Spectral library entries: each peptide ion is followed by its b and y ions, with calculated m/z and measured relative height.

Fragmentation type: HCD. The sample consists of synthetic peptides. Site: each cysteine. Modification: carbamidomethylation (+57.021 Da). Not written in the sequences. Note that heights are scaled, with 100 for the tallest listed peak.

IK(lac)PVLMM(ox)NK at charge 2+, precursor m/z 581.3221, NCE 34
147.113 13 y1
261.156 6 y2
314.207 33 b2
408.191 17 y3
424.722 9 y7^2
524.780 7 y8^2
539.232 14 y4
652.316 23 y5
751.384 11 y6
848.437 100 y7
1048.553 2 y8

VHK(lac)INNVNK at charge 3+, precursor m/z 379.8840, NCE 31
119.071 1 b2^2
131.081 2 y2^2
147.113 27 y1
180.616 1 y3^2
219.129 5 b3^2
237.135 49 b2
237.637 1 y4^2
261.156 78 y2
332.692 17 b5^2
360.224 41 y3
389.714 6 b6^2
437.251 100 b3
439.248 4 b7^2
451.259 1 y7^2
474.267 58 y4
496.270 8 b8^2
519.788 2 y8^2
550.335 32 b4
588.310 23 y5
664.378 19 b5
701.394 1 y6
778.421 16 b6
901.510 1 y7

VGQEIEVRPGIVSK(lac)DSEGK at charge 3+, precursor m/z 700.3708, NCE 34
147.113 19 y1
157.097 24 b2
204.134 55 y2
285.156 40 b3
333.177 10 y3
411.696 4 y7^2
414.198 17 b4
420.209 38 y4
535.236 22 y5
672.859 22 y12^2
722.394 44 y13^2
735.352 11 y6
786.915 90 y14^2
822.384 31 y7
843.457 98 y15^2
907.978 82 y16^2
921.452 21 y8
972.008 11 y17^2
1000.518 100 y18^2
1178.653 7 b11
1188.611 32 y11
1344.712 4 y12

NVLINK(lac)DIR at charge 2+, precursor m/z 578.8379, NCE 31
175.119 11 y1
214.119 74 b2
288.203 38 y2
327.203 30 b3
359.198 3 y5^2
403.230 4 y3
415.740 2 y6^2
440.287 1 b4
472.282 3 y7^2
554.330 1 b5
603.346 6 y4
717.389 57 y5
754.446 1 b6
830.473 69 y6
869.473 1 b7
943.557 100 y7
982.557 1 b8
1042.625 1 y8